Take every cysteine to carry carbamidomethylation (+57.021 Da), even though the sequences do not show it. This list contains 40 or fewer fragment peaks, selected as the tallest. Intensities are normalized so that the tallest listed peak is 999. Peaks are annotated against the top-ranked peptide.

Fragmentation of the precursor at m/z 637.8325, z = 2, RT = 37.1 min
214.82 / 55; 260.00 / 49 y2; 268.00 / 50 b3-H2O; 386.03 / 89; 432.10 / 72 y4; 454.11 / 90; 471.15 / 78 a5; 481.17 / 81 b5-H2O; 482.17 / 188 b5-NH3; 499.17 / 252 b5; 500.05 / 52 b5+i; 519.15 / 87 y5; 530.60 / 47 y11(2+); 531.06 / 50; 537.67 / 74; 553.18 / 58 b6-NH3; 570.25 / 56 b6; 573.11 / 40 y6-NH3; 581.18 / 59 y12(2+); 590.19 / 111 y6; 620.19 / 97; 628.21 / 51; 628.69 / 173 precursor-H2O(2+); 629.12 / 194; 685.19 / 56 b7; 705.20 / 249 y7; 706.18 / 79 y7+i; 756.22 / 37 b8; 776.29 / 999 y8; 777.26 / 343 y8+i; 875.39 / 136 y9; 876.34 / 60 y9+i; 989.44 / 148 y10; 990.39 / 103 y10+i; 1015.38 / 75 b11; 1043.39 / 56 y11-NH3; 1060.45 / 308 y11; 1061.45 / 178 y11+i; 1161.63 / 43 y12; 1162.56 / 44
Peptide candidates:
* ITANVADASGDLK (prob. 0.99)
Elemental formula: C53H91N15O21; Calculated monoisotopic mass: 1273.6514 Da; Precursor mass error: -0.7 ppm; Explained intensity: 85%

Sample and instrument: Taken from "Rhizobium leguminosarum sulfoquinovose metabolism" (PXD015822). Sample species: Rhizobium cf. leguminosarum. The proteins had been digested by trypsin. The instrument in this experiment was LTQ Orbitrap Elite; ions were fragmented by CID. Low-resolution MS/MS; allow 0.5 m/z on fragment masses.